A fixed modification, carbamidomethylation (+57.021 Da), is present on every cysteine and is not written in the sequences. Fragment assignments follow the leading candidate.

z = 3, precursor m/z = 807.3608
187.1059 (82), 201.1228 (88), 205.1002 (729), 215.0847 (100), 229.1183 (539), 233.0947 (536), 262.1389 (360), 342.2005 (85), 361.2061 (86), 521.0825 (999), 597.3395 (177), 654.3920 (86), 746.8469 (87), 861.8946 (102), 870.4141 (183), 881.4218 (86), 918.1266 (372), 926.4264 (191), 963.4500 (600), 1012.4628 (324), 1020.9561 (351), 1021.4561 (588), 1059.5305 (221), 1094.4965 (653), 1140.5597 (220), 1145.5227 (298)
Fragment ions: 205.10 a2; 1094.50 y17^2; 963.45 y15^2; 1021.46 y16^2+i; 229.12 internal DI; 233.09 b2; 262.14 y2; 1020.96 y16^2; 1012.46 y8; 1140.56 y9; 870.41 y14^2; 861.89 y14-17^2; 215.08 b2-18; 201.12 internal DI-28; 881.42 y7; 361.21 y3
Candidates:
#1 MTFDWQENDIKMNQFMVDK | very strong, 99%
Elemental formula: C106H158N26O33S3
Matched intensity: 68%
Bond coverage: 9 of 18
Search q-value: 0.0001
Species: Pseudomonas putida
Measured neutral mass: 2419.061 Da
Residues whose order the peaks leave open: M1-T2, Q6-I10, N13-M16, D18-K19

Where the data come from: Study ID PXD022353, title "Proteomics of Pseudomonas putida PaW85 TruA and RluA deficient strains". Source species: Pseudomonas putida KT2440. Sample details: strain: PaW85 (KT2440 isogenic); material: whole cells; genotype: wild type; medium: M9 glucose + casamino acids; time: mid-log phase. The protein sample was treated with trypsin for digestion. Acquired on LTQ Orbitrap XL.